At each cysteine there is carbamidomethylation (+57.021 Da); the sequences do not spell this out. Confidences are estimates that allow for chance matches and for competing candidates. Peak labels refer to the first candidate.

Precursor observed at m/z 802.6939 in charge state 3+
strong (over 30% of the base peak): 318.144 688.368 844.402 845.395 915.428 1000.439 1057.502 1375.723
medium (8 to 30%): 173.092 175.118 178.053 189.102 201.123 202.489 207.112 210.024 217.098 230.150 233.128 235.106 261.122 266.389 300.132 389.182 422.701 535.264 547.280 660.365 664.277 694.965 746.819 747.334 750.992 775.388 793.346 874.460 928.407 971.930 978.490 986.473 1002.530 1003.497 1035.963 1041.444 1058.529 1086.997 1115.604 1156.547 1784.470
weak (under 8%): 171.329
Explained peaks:
mz,ion
844.402,y7
1057.502,y10
1000.439,y20^2
915.428,y8
318.144,b3-H2O
422.701,y7^2
986.473,y9
175.118,y1
207.112,a2
747.334,y6
928.407,y18^2
971.930,y19^2
1035.963,y21^2
535.264,y4
235.106,b2
173.092,int. TA
389.182,b4-H2O
217.098,b2-H2O
Rank 1: FSTAGSSGSDESHVAAAPPDICSR (prob. 0.99)
Molecular formula: C98H152N30O39S
Calculated mass: 2405.0554 Da
Precursor neutral mass: 2405.060 Da
Residues the ladder does not order: F1-S2, S7-V14, P19-D20, I21-S23

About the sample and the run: Species in the dataset: Homo sapiens and Mus musculus. Enzyme used for proteolysis: trypsin. Spectra were acquired on Q Exactive.